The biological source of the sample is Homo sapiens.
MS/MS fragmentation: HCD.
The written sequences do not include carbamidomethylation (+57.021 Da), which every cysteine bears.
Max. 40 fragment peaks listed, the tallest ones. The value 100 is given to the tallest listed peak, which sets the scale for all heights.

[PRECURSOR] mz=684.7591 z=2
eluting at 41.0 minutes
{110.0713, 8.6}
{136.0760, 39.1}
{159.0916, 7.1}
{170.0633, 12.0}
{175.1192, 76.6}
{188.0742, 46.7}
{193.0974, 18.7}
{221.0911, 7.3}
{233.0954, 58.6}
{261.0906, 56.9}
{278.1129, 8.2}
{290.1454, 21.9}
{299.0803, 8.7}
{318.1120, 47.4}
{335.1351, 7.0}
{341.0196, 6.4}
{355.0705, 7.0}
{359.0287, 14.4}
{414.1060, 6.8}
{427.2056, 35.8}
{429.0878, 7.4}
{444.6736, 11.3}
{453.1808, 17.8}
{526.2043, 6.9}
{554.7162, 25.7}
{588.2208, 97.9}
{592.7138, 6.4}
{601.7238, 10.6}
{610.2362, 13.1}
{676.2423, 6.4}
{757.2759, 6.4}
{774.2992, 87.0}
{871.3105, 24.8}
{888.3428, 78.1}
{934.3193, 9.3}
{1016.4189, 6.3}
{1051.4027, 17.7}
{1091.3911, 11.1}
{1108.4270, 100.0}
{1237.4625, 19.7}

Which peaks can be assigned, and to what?
m/z 110.0713: imm. H
m/z 136.0760: imm. Y
m/z 159.0916: imm. W
m/z 175.1192: y1+
m/z 193.0974: internal GY-CO
m/z 221.0911: internal GY
m/z 233.0954: a2+
m/z 261.0906: b2+
m/z 290.1454: y2+
m/z 318.1120: b3+
m/z 427.2056: y3+
m/z 444.6736: y6++
m/z 526.2043: y7++
m/z 554.7162: y8++
m/z 610.2362: y9-H2O++
m/z 676.2423: precursor-NH3++
m/z 871.3105: y6-NH3+
m/z 888.3428: y6+
m/z 1051.4027: y7+
m/z 1091.3911: y8-NH3+
m/z 1108.4270: y8+
m/z 1237.4625: y9+

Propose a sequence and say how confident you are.
1. MEGYN(+0.98)WCHDR	0.99

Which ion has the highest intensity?
Peak m/z 1108.4270 -> y8+: the last 8 residues (GYNWCHDR), charge 1+.

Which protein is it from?
Serine/threonine-protein phosphatase 2A catalytic subunit alpha isoform (PPP2CA, P67775), residues 245 to 254 (shared; other genes: 1).

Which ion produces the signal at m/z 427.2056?
The identity of the m/z 427.2056 peak is y3+: the last 3 residues (HDR), charge 1+.

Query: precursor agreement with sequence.
The computed m/z is 684.7584; the error is therefore +1.0 ppm.